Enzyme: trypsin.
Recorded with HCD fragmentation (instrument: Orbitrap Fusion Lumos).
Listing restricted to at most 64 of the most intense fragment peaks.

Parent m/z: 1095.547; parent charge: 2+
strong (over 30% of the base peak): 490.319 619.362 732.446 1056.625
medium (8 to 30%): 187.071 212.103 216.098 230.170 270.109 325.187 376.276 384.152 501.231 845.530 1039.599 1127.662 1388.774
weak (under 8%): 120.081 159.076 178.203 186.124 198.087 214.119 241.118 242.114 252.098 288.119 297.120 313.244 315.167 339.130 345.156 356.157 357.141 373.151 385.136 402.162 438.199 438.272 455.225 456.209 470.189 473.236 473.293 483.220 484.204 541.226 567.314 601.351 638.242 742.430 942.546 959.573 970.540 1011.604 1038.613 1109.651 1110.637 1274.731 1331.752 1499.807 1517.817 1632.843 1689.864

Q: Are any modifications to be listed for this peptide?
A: Yes - a TMT 6/10/11-plex tag on K19.

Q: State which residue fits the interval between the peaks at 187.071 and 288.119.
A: The difference is 101.048, which corresponds to threonine (T), residue mass 101.048.

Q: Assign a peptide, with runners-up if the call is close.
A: DATNVGDEGGFAPNILENK[TMT6plex] (99%)

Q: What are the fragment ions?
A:
- Imm-F, 120.081
- a2, 159.076
- int(NV-28), 186.124
- b2, 187.071
- int(TN-18), 198.087
- int(PN), 212.103
- int(NV), 214.119
- int(TN), 216.098
- cleaved tag, 230.170
- b3-18, 270.109
- b3, 288.119
- int(TNV), 315.167
- int(PNI), 325.187
- y1, 376.276
- b4-18, 384.152
- b4-17, 385.136
- b4, 402.162
- int(PNIL), 438.272
- a5, 473.236
- y2-17, 473.293
- b5-18, 483.220
- b5-17, 484.204
- y2, 490.319
- b5, 501.231
- b6-17, 541.226
- int(PNILE), 567.314
- y3-18, 601.351
- y3, 619.362
- y4, 732.446
- y5, 845.530
- y6-17, 942.546
- y6, 959.573
- y7-18, 1038.613
- y7-17, 1039.599
- y7, 1056.625
- y8-18, 1109.651
- y8-17, 1110.637
- y8, 1127.662
- y9, 1274.731
- y10, 1331.752
- y11, 1388.774
- y12-18, 1499.807
- y12, 1517.817
- y13, 1632.843
- y14, 1689.864

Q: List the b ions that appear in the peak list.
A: b2, b3, b4 and b5.

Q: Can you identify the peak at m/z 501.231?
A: Identity of m/z 501.231: b5 - the first 5 residues (DATNV), charge 1+.

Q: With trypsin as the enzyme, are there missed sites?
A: Count: 0.

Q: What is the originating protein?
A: Alpha-enolase (Eno1, P17182), residues 203 to 221.